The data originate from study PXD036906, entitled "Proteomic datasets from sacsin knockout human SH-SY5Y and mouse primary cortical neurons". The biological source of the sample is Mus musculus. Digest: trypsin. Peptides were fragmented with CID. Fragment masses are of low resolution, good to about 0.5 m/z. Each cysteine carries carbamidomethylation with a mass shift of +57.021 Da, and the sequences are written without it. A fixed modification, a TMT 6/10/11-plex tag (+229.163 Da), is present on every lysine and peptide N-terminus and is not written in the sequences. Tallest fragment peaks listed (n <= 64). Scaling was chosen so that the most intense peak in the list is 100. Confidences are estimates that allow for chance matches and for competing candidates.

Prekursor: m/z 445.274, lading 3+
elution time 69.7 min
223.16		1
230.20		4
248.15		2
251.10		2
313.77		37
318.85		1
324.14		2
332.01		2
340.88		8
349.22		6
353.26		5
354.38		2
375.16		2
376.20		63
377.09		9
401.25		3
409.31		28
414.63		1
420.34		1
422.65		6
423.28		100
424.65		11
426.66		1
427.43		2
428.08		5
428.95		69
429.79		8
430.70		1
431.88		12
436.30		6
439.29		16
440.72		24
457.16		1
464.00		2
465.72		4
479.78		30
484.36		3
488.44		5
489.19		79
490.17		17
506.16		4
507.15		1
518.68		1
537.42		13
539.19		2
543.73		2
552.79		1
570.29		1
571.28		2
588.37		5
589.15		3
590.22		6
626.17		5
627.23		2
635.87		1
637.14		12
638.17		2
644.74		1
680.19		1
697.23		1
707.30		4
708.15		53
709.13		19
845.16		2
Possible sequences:
* YLMAHLK | almost certain, 98%
Molecular formula: C57[13C]8H106N12[15N]2O13S | Calculated mass: 1332.7994 Da | Explained intensity: 63% | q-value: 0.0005 | Source protein: N-chimaerin (Chn1, Q91V57) | Observed mass: 1332.800 Da | Stretches of unproven order: Y1-L2
Interpreted peaks:
223.16		1 <n/a>
230.20		4 <n/a>
248.15		2 <n/a>
251.10		2 <n/a>
313.77		37 <y(3)(2+)>
318.85		1 <n/a>
324.14		2 <n/a>
332.01		2 <n/a>
340.88		8 <n/a>
349.22		6 <y(4)(2+)>
353.26		5 <n/a>
354.38		2 <n/a>
375.16		2 <n/a>
376.20		63 <y(1)>
377.09		9 <y(1) M+1>
401.25		3 <n/a>
409.31		28 <n/a>
414.63		1 <n/a>
420.34		1 <n/a>
422.65		6 <n/a>
423.28		100 <b(5)(2+)>
424.65		11 <n/a>
426.66		1 <n/a>
427.43		2 <n/a>
428.08		5 <n/a>
428.95		69 <n/a>
429.79		8 <n/a>
430.70		1 <n/a>
431.88		12 <n/a>
436.30		6 <n/a>
439.29		16 <precursor-18(3+)>
440.72		24 <n/a>
457.16		1 <n/a>
464.00		2 <n/a>
465.72		4 <n/a>
479.78		30 <b(6)(2+)>
484.36		3 <n/a>
488.44		5 <n/a>
489.19		79 <y(2)>
490.17		17 <y(2) M+1>
506.16		4 <b(2)>
507.15		1 <b(2) M+1>
518.68		1 <n/a>
537.42		13 <n/a>
539.19		2 <n/a>
543.73		2 <n/a>
552.79		1 <n/a>
570.29		1 <n/a>
571.28		2 <n/a>
588.37		5 <n/a>
589.15		3 <n/a>
590.22		6 <n/a>
626.17		5 <y(3)>
627.23		2 <y(3) M+1>
635.87		1 <n/a>
637.14		12 <b(3)>
638.17		2 <b(3) M+1>
644.74		1 <n/a>
680.19		1 <n/a>
697.23		1 <n/a>
707.30		4 <n/a>
708.15		53 <b(4)>
709.13		19 <b(4) M+1>
845.16		2 <b(5)>